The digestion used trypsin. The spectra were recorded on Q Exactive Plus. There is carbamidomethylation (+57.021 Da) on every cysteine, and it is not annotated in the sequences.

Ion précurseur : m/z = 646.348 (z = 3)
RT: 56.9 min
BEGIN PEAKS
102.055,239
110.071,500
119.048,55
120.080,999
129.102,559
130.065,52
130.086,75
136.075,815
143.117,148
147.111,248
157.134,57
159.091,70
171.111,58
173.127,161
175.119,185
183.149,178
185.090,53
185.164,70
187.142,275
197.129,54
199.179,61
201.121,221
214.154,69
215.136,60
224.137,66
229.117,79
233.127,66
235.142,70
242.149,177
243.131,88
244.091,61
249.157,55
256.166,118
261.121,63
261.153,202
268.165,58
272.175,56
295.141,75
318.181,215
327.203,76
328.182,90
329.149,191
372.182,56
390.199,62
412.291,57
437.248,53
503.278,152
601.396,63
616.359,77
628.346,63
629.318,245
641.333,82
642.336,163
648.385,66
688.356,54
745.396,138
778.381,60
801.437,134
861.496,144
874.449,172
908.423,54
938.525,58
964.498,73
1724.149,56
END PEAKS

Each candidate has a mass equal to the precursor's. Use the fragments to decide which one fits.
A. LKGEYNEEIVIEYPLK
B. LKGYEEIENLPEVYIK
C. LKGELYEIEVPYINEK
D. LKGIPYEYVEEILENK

D

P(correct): 0.99
Interpreted peaks: 147.111 -> y(1), 261.153 -> y(2), 390.199 -> y(3), 503.278 -> y(4), 616.359 -> y(5), 745.396 -> y(6), 874.449 -> y(7), 412.291 -> b(4), 801.437 -> b(7), 964.498 -> b(8), 129.102 -> y(1)-H2O, 130.086 -> y(1)-NH3, 372.182 -> y(3)-H2O, 268.165 -> GIP internal, 102.055 -> Imm-E, 136.075 -> Imm-Y